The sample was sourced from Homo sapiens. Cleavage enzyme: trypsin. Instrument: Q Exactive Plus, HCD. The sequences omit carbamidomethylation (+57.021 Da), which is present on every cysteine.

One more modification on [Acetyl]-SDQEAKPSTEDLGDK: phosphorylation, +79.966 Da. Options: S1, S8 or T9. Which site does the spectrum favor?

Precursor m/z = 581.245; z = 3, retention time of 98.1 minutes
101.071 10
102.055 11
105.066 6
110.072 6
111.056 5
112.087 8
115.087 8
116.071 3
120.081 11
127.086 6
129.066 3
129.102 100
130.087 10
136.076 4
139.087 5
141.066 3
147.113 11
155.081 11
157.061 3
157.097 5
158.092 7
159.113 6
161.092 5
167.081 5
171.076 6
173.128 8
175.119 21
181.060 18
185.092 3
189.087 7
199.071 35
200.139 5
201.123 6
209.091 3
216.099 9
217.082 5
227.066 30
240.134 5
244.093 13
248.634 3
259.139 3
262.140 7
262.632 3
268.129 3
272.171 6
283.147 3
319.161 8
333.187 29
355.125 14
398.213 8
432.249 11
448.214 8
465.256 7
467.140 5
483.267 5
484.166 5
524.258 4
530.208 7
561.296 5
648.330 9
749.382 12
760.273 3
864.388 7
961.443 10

The signal assigned to y8 at 864.388 and y9 at 961.443 is compatible with S1 and not with S8. The site that agrees with y8 at 864.388 and y9 at 961.443 is S1 and not T9. With the modification at S1, the peptide reads [Acetyl]-S[Phospho]DQEAKPSTEDLGDK.

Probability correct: 0.99
Peaks accounted for: 147.113 = y1, 262.140 = y2, 319.161 = y3, 432.249 = y4, 864.388 = y8, 961.443 = y9, 129.102 = y1-H2O, 130.087 = y1-NH3, 227.066 = b2-H3PO4, 355.125 = b3-H3PO4, 484.166 = b4-H3PO4, 101.071 = Q immonium, 102.055 = E immonium